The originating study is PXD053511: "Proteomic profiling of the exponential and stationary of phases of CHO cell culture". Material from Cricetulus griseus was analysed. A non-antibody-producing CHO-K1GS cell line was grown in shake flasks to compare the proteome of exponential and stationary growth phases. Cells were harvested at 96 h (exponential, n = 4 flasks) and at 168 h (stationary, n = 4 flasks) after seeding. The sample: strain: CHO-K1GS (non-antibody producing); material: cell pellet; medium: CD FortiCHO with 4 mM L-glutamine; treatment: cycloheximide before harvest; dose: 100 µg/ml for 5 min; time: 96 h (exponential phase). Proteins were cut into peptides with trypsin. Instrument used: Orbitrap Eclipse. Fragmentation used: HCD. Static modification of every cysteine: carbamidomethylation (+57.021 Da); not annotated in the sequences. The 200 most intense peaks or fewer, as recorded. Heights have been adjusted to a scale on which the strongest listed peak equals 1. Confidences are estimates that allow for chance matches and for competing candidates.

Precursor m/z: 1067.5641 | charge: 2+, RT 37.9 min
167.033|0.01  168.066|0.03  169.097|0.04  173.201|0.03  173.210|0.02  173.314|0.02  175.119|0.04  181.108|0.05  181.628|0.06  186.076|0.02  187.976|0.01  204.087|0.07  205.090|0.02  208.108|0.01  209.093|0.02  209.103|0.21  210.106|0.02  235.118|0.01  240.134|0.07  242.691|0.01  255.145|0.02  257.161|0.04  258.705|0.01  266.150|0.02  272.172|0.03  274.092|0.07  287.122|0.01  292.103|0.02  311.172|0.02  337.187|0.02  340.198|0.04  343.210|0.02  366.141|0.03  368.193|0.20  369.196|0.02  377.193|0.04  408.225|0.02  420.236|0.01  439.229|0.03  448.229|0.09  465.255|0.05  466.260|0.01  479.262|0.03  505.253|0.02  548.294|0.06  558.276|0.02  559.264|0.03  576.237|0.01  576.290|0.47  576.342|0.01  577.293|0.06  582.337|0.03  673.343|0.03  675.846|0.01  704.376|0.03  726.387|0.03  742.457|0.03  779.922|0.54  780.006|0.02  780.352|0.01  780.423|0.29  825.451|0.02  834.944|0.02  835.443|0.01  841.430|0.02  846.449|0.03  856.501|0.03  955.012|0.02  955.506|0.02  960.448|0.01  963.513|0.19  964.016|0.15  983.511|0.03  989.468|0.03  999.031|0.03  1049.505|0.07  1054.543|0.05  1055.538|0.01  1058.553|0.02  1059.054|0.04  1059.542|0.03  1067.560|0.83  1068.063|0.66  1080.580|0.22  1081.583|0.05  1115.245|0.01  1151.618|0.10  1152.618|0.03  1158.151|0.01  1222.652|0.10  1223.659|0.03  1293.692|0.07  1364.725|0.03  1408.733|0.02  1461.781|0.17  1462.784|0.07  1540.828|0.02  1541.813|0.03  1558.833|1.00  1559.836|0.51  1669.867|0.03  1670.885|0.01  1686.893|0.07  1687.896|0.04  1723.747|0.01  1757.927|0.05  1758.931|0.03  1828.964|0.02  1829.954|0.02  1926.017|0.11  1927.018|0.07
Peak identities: 175.119 y1; 272.172 y2; 343.210 y3; 582.337 y6; 726.387 y8; 825.451 y9; 1080.580 y12; 1222.652 y14; 1293.692 y15; 1364.725 y16; 1461.781 y17; 1558.833 y18; 779.922 y18^2; 1686.893 y19; 1757.927 y20; 1828.964 y21; 1926.017 y22; 963.513 y22^2; 999.031 y23^2; 209.103 b2; 377.193 b4; 448.229 b5; 576.290 b6; 673.343 b7; 841.430 b9; 983.511 b11; 1054.543 b12; 1408.733 b16; 255.145 y2-NH3; 1540.828 y18-H2O; 1541.813 y18-NH3; 1669.867 y19-NH3; 834.944 y19-H2O^2; 558.276 b6-H2O; 559.264 b6-NH3; 181.108 a2; 420.236 a5; 548.294 a6; 955.506 a11; 1058.553 precursor-H2O^2; 1059.054 precursor-NH3^2; 1067.560 precursor^2; 169.097 internal-AP; 240.134 internal-APA; 266.150 internal-PPA; 311.172 internal-APAA; 337.187 internal-PPAA; 368.193 internal-PAAQ; 408.225 internal-PPAAA; 479.262 internal-PPAAAA; 210.106 b2 M+1; 369.196 internal-PAAQ M+1; 577.293 b6 M+1; 780.423 y18^2 M+1; 835.443 y19-H2O^2 M+1; 964.016 y22^2 M+1; 1055.538 b12 M+1; 1068.063 precursor^2 M+1; 1081.583 y12 M+1; 1223.659 y14 M+1; 1462.784 y17 M+1; 1559.836 y18 M+1; 1687.896 y19 M+1; 1758.931 y20 M+1; 1829.954 y21 M+1; 1927.018 y22 M+1
Interpretation: HAPAAQPPAAAAPSAVGSPAAAPR
ID confidence: 0.99
Error: +2.7 ppm
Explained intensity: 86%
Cleavages seen: 18 of 23
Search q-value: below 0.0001
Neutral mass: 2133.114 Da